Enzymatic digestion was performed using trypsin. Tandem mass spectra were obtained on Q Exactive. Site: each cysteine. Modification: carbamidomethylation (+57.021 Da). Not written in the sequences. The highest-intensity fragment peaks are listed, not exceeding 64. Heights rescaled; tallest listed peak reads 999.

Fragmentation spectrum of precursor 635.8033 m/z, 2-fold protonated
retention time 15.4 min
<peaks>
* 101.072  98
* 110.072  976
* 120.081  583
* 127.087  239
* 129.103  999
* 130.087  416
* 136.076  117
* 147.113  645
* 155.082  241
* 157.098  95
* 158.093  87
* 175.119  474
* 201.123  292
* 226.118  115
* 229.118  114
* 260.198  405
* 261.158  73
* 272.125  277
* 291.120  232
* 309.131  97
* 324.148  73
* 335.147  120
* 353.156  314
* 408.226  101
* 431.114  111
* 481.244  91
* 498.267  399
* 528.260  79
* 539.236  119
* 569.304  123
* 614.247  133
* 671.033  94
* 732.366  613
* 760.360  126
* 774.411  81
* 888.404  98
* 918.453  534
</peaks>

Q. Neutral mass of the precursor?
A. 1269.592 Da. Working: subtract the proton mass 1.00728 from the m/z, then multiply by 2.

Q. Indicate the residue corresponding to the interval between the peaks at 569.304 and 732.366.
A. The spacing of 163.062 matches tyrosine (Y), whose residue mass is 163.063.

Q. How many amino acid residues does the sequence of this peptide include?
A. 10 amino acid residues.

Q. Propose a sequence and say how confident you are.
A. NTHWYAPPER
Conf.: 99%

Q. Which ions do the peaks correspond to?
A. 110.072 -> imm H, 732.366 -> y6, 918.453 -> y7, 175.119 -> y1, 498.267 -> y4, 353.156 -> b3, 569.304 -> y5, 335.147 -> b3-H2O, 539.236 -> b4, 136.076 -> imm Y, 481.244 -> y4-NH3, 158.093 -> y1-NH3, 528.260 -> y8++, 324.148 -> internal-HW

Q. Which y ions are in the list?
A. y1, y4, y5, y6, y7 and y8.

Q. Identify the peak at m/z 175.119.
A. The signal at m/z 175.119 is annotated y1: the last residue (R), charge 1+.